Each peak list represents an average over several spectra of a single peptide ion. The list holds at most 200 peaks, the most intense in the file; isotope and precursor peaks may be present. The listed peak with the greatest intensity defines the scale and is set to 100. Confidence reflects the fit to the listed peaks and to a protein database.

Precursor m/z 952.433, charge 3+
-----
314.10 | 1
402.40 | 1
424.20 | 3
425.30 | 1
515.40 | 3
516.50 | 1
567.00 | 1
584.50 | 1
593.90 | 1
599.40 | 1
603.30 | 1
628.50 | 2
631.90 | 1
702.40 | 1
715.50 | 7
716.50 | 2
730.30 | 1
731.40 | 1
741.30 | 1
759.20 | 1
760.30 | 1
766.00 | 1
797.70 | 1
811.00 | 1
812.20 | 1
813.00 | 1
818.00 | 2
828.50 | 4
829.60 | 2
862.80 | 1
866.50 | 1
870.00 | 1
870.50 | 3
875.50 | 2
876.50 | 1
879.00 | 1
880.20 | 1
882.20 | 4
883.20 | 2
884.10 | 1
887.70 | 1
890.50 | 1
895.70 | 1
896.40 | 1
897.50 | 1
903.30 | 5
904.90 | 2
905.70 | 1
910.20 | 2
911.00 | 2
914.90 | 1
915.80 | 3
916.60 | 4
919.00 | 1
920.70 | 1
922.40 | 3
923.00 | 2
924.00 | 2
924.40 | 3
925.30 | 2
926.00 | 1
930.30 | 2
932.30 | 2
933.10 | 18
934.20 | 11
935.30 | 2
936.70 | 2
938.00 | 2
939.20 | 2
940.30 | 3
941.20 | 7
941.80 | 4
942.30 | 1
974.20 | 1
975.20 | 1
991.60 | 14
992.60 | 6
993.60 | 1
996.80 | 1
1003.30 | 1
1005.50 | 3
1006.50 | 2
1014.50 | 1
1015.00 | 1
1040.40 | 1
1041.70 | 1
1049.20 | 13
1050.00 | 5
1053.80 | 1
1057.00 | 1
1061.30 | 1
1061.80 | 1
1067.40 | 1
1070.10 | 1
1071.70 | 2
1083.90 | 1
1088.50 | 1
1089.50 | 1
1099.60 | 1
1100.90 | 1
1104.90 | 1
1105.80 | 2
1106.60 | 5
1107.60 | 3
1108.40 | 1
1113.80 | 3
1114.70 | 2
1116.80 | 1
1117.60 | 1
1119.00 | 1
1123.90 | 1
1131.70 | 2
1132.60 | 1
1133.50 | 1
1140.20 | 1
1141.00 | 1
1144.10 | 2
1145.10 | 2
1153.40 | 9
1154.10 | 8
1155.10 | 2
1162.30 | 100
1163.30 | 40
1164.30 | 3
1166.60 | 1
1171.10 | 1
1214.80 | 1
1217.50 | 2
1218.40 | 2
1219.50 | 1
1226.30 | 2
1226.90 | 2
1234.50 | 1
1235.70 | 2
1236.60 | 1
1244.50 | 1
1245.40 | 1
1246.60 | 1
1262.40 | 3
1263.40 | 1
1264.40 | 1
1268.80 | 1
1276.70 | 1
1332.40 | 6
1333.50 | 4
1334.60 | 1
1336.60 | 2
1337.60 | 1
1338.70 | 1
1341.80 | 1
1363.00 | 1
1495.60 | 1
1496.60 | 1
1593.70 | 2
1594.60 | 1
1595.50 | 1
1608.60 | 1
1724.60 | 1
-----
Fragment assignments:
- 515.40: y4+
- 715.50: y6+ +SL
- 828.50: y7+ +L
- 991.60: y8+ +Y
- 1106.60: y9+ +D
- 941.20: y15++
- 1049.20: y17++ +SE
- 1113.80: y18++ +E
- 1162.30: y19++ +P
- 818.00: y20+++ +K
- 904.90: y22+++ +C[Carbamidomethyl]T
- 1262.40: b10+
- 875.50: b14++
- 933.10: b15++ +D
- 1153.40: y19-H2O++ or y19-NH3++
- 516.50: y4+ iso1
- 716.50: y6+ iso1
- 829.60: y7+ iso1
- 992.60: y8+ iso1
- 1107.60: y9+ iso1
- 1263.40: b10+ iso1
Top hit: C[Pyro-carbamidomethyl]C[Carbamidomethyl]TKPESERMPC[Carbamidomethyl]TEDYLSLILNR
Assignment confidence: almost certain, 99%
Calculated monoisotopic mass: 2854.2758 Da | Share of listed intensity explained: 45% | Cleavages seen: 12 of 22 | From protein: Albumin (ALB, P02769) | Protein positions: 460-482 | Organism: Bos taurus | Order not shown by the fragments: C2-T3, S7-E8, R9-M10, P11-E14, S18-L19, I20-R23

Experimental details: organism=Bos taurus. Peptides were fragmented with CID. Fragment masses are of low resolution, good to about 0.5 m/z.